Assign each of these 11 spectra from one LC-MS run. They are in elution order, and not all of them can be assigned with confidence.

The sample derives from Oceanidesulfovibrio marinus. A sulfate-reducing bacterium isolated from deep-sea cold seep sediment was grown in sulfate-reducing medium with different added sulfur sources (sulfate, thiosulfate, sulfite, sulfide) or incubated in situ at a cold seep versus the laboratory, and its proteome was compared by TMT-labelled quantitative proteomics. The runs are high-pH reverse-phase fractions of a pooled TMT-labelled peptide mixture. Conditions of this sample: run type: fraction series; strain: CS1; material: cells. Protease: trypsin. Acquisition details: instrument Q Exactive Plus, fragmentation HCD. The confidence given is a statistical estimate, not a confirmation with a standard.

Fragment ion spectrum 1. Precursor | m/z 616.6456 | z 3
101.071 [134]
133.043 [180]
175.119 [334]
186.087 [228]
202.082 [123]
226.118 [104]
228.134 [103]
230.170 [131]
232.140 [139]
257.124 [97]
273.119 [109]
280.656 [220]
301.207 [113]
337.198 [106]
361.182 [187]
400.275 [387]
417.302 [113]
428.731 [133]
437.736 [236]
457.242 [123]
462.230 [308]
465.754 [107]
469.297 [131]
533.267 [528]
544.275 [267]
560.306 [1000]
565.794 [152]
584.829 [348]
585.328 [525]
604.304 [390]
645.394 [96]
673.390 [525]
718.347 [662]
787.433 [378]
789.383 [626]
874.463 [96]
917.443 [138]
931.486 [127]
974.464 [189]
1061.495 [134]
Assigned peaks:
101.071 Q immonium
133.043 C(cam) immonium
175.119 y1+
186.087 int(GQ)
202.082 int(NS)
228.134 int(IN)
230.170 whole tag
257.124 int(GQA)
273.119 int(SGQ)
301.207 b1+
361.182 y3+
400.275 b2+
462.230 y4+
533.267 y5+
560.306 b3+
604.304 y6+
645.394 a4+
673.390 b4+
718.347 y7+
787.433 b5+
789.383 y8+
874.463 b6+
917.443 y9+
931.486 b7+
974.464 y10+
1061.495 y11+
Top hit: [TMT6plex]-AVC[Carbamidomethyl]INSGQANAATGER (confidence 99%)
PTMs: a TMT 6/10/11-plex tag on the N-terminus and carbamidomethylation on C3
Chemical formula: C71[13C]4H127N24[15N]O27S
Mass error: -0.5 ppm
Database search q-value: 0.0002
Measured neutral mass: 1846.915 Da

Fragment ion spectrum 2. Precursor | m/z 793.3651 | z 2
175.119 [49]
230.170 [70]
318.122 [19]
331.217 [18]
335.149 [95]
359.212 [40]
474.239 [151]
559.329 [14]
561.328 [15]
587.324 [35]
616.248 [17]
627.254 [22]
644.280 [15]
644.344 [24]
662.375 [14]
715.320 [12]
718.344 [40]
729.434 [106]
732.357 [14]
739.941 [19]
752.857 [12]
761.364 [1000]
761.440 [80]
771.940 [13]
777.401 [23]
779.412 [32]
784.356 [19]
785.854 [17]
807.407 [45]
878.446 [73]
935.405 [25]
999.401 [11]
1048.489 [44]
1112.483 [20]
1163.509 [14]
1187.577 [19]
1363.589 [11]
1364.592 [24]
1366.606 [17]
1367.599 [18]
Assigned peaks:
175.119 y1+
230.170 whole tag
318.122 y2-NH3+
331.217 a1+
335.149 y2+
359.212 b1+
474.239 b2+
559.329 a3+
587.324 b3+
644.280 y5-CH4SO+
644.344 b4+
715.320 y6-CH4SO+
761.364 precursor-CH4SO++
779.412 a5+
784.356 precursor-H2O++
807.407 b5+
878.446 b6+
935.405 y8-CH4SO+
999.401 y8+
1048.489 y9-CH4SO+
1112.483 y9+
1163.509 y10-CH4SO+
1187.577 b9-CH4SO+
Top hit: [TMT6plex]-EDIGYAPM[Oxidation]EC[Carbamidomethyl]R (confidence 99%)
PTMs: a TMT 6/10/11-plex tag on the N-terminus, oxidation on M8 and carbamidomethylation on C10
Chemical formula: C63[13C]4H105N16[15N]O23S2
Mass error: +2.6 ppm
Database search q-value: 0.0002
Measured neutral mass: 1584.716 Da

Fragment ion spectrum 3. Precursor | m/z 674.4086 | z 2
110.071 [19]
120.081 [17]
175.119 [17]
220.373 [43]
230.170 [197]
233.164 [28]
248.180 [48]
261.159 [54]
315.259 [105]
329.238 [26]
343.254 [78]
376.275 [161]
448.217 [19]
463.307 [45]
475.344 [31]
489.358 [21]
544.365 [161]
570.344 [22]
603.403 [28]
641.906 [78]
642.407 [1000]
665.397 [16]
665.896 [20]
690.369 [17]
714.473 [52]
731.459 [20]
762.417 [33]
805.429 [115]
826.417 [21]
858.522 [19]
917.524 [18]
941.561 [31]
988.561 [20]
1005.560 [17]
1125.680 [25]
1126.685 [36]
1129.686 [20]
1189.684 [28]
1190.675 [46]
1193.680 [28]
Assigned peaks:
230.170 whole tag
315.259 a1+
343.254 b1+
376.275 y1+
489.358 y2+
570.344 b4-CH4SO+
642.407 precursor-CH4SO++
665.397 precursor-H2O++
665.896 precursor-NH3++
714.473 y4+
858.522 y6+
941.561 y7-CH4SO+
1005.560 y7+
Top hit: [TMT6plex]-IM[Oxidation]GSPQLK[TMT6plex] (confidence 99%)
PTMs: a TMT 6/10/11-plex tag on the N-terminus, oxidation on M2 and a TMT 6/10/11-plex tag on K8
Chemical formula: C54[13C]8H108N12[15N]2O16S
Mass error: +2.1 ppm
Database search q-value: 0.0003
Measured neutral mass: 1346.803 Da

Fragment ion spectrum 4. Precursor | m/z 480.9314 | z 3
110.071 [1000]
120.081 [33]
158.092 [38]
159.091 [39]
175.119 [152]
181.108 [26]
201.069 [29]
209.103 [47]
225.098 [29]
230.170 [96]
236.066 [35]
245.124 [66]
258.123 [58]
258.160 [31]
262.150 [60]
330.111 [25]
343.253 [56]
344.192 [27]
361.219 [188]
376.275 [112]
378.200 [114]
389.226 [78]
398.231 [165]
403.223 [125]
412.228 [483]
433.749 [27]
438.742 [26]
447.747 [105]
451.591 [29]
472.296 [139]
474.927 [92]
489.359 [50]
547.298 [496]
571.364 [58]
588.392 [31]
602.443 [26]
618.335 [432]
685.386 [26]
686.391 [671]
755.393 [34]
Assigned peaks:
110.071 H immonium
158.092 y1-NH3+
159.091 W immonium
175.119 y1+
181.108 int(HA-CO)
209.103 int(HA)
230.170 whole tag
245.124 y2-NH3+
258.123 int(AW)
262.150 y2+
343.253 b1+
344.192 y3-NH3+
361.219 y3+
378.200 y6++
403.223 b5-H2O++
412.228 b5++
438.742 b6-H2O++
447.747 b6++
472.296 b2+
474.927 precursor-H2O+++
547.298 y4+
571.364 b3+
618.335 y5+
686.391 b4+
755.393 y6+
Top hit: [TMT6plex]-LEVDHAWVSR (confidence 99%)
PTMs: a TMT 6/10/11-plex tag on the N-terminus
Chemical formula: C62[13C]4H102N17[15N]O18
Mass error: -0.0 ppm
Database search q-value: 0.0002
Measured neutral mass: 1439.772 Da

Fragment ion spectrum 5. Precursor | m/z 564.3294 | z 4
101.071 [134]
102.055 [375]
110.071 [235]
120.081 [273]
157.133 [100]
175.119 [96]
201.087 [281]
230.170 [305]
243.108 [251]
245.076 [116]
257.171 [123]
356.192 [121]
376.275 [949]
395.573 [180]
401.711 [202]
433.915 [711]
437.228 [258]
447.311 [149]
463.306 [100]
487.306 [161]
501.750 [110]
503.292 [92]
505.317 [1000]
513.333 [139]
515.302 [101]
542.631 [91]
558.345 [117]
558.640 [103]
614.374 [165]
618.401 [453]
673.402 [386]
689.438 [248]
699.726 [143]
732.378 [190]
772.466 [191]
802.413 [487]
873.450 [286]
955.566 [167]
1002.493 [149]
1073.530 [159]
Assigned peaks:
102.055 E immonium
230.170 whole tag
376.275 y1+
395.573 y8+++
433.915 y9+++
487.306 a3+
515.302 b3+
542.631 b12+++
614.374 b4+
955.566 b7+
Top hit: [TMT6plex]-GVEVLLDDRNERPGVK[TMT6plex] (confidence 90%)
PTMs: a TMT 6/10/11-plex tag on the N-terminus and a TMT 6/10/11-plex tag on K16
Chemical formula: C92[13C]8H170N26[15N]2O30
Mass error: +1.7 ppm
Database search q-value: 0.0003
Measured neutral mass: 2253.288 Da
Likely also present: [TMT6plex]-IGSADEAEALEK[TMT6plex], charge 3, m/z 564.32; its peaks: y2+ 505.317, b4+ 558.345, y3+ 618.401, y4+ 689.438, b6+ 802.413, b7+ 873.450, b8+ 1002.493, b9+ 1073.530

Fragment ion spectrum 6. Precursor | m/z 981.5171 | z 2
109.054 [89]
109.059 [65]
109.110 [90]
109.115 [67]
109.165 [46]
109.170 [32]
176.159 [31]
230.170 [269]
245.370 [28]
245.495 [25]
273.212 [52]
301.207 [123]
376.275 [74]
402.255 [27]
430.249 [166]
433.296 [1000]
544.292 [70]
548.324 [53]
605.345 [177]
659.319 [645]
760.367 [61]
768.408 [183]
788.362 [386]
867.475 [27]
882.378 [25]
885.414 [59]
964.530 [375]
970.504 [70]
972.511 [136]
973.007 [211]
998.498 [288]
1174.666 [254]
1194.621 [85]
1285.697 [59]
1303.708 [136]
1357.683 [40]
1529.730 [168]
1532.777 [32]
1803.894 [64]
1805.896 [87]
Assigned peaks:
230.170 whole tag
273.212 a1+
301.207 b1+
376.275 y1+
402.255 a2+
430.249 b2+
433.296 y2+
544.292 b3+
548.324 y3+
605.345 y4+
659.319 b4+
760.367 a5+
768.408 y5+
788.362 b5+
867.475 y6+
885.414 b6+
964.530 y7+
970.504 a7+
972.511 precursor-H2O++
973.007 precursor-NH3++
998.498 b7+
1174.666 y9+
1194.621 b9+
1285.697 y10-H2O+
1303.708 y10+
1357.683 b10+
1529.730 b12+
1532.777 y12+
Top hit: [TMT6plex]-AENDEPLPVYGDGK[TMT6plex] (confidence 99%)
PTMs: a TMT 6/10/11-plex tag on the N-terminus and a TMT 6/10/11-plex tag on K14
Chemical formula: C81[13C]8H138N18[15N]2O29
Mass error: +2.5 ppm
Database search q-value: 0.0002
Measured neutral mass: 1961.020 Da

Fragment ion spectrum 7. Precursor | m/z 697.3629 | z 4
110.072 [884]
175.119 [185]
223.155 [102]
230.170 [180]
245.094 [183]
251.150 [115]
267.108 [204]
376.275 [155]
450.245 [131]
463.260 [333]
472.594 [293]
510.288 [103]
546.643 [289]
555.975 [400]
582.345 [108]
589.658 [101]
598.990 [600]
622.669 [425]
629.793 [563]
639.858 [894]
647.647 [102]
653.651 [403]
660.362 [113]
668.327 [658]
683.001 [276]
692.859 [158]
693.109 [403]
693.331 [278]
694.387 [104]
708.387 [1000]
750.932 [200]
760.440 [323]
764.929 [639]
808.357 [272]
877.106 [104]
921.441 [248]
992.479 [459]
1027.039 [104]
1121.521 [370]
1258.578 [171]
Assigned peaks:
110.072 H immonium
175.119 y1+
223.155 int(HI-CO)
230.170 whole tag
251.150 int(HI)
267.108 int(HE)
450.245 y3+
472.594 b8+++
510.288 b9+++
555.975 b10+++
582.345 b6++
598.990 b11+++
622.669 b12+++
629.793 y10++
639.858 b7++
660.362 b13+++
692.859 precursor-H2O++++
693.109 precursor-NH3++++
693.331 y5+
708.387 b8++
764.929 b9++
808.357 y6+
921.441 y7+
992.479 y8+
1121.521 y9+
1258.578 y10+
Top hit: [TMT6plex]-NIGEYK[TMT6plex]DHIHEALDNEFQR (confidence 99%)
PTMs: a TMT 6/10/11-plex tag on the N-terminus and a TMT 6/10/11-plex tag on K6
Chemical formula: C117[13C]8H190N32[15N]2O38
Mass error: +1.3 ppm
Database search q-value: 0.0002
Measured neutral mass: 2785.422 Da

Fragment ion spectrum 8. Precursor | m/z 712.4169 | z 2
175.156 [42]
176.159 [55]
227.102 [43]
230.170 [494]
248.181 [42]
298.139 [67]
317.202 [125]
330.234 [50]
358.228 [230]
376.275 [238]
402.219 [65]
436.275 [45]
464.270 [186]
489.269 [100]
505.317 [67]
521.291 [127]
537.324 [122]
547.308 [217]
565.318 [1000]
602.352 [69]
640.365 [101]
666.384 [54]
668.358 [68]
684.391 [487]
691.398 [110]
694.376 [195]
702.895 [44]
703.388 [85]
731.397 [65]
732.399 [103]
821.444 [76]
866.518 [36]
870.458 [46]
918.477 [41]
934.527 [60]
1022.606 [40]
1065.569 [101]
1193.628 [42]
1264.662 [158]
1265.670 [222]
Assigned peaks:
230.170 whole tag
376.275 y1+
402.219 b2+
866.518 y5+
1022.606 y7+
Top hit: [TMT6plex]-GDGVFETLK[TMT6plex] (confidence 90%)
PTMs: a TMT 6/10/11-plex tag on the N-terminus and a TMT 6/10/11-plex tag on K9
Chemical formula: C59[13C]8H108N12[15N]2O19
Mass error: +4.8 ppm
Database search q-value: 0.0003
Measured neutral mass: 1422.819 Da

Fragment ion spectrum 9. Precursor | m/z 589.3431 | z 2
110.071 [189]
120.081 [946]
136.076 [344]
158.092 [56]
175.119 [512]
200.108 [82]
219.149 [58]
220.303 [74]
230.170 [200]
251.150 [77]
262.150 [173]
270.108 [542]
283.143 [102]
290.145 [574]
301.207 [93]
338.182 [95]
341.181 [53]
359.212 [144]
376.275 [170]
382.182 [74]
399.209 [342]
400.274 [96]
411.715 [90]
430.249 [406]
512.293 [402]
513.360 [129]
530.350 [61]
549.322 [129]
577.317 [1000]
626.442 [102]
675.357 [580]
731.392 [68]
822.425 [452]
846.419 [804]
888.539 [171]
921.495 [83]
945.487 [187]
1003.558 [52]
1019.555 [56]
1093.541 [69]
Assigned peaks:
120.081 F immonium
158.092 y1-NH3+
175.119 y1+
230.170 whole tag
290.145 y2+
301.207 b1+
400.274 b2+
513.360 b3+
626.442 b4+
888.539 b6+
1003.558 b7+
Top hit: [TMT6plex]-AVLIFDDR (confidence 99%)
PTMs: a TMT 6/10/11-plex tag on the N-terminus
Chemical formula: C51[13C]4H89N12[15N]O15
Mass error: +0.9 ppm
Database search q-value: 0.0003
Measured neutral mass: 1176.672 Da
Likely also present: [TMT6plex]-EAFPGDVFYLHSR, charge 3, m/z 589.64; its peaks: y2+ 262.150, y3+ 399.209, b2+ 430.249, y4+ 512.293, b3+ 577.317, y5+ 675.357, b5+ 731.392, y6+ 822.425, b6+ 846.419, y7+ 921.495, b7+ 945.487, y9+ 1093.541

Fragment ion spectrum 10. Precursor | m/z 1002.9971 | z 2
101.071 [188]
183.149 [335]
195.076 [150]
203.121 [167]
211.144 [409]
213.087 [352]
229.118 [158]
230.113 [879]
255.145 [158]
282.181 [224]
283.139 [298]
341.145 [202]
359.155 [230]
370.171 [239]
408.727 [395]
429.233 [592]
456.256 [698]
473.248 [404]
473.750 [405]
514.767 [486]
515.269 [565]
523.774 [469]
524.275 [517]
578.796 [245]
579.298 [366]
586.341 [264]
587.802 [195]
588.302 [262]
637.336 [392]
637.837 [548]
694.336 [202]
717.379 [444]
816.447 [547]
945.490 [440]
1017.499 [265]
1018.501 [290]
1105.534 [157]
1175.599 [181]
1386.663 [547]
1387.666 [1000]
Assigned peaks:
429.233 y4+
Top hit: [TMT6plex]-ITAC[Carbamidomethyl]EGDC[Carbamidomethyl]LVVEPLAE (confidence 60%)
Measured neutral mass: 2003.980 Da
Likely also present: [TMT6plex]-IAGDMVETQVMVLPGQSPATYEPSPR, charge 3, m/z 1001.51; its peaks: y4+ 456.256, b4+ 586.341, b5+ 717.379, b6+ 816.447, b7+ 945.490, y9+ 1017.499, y13+ 1386.663

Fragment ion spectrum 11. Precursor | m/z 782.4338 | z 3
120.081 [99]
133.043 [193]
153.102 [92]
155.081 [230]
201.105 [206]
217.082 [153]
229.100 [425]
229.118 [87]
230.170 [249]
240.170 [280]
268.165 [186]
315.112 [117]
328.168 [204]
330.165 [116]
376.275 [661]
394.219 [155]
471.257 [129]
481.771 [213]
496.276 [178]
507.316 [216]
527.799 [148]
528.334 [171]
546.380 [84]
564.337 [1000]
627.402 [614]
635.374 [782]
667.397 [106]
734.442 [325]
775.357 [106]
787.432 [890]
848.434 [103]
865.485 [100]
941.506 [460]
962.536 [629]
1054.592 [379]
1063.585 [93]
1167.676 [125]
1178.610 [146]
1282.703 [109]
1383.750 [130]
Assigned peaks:
133.043 C(cam) immonium
155.081 int(PG)
201.105 int(PM-CO)
217.082 int(DT)
229.100 int(PM)
229.118 int(ID)
230.170 whole tag
268.165 int(PGI)
315.112 int(C[Carbamidomethyl]PG)
328.168 int(PMV)
330.165 int(IDT)
376.275 y1+
481.771 y7++
496.276 int(PGIID)
507.316 y2+
528.334 b3+
564.337 y3+
627.402 b4+
635.374 y4+
734.442 y5+
787.432 b5+
865.485 y6+
941.506 b7+
962.536 y7+
1054.592 b8+
1063.585 y8+
1167.676 b9+
1178.610 y9+
1282.703 b10+
1383.750 b11+
Top hit: [TMT6plex]-INAVC[Carbamidomethyl]PGIIDTPMVAGMK[TMT6plex] (confidence 99%)
PTMs: a TMT 6/10/11-plex tag on the N-terminus, carbamidomethylation on C5 and a TMT 6/10/11-plex tag on K18
Chemical formula: C97[13C]8H179N23[15N]2O28S3
Mass error: +3.1 ppm
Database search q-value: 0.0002
Measured neutral mass: 2344.280 Da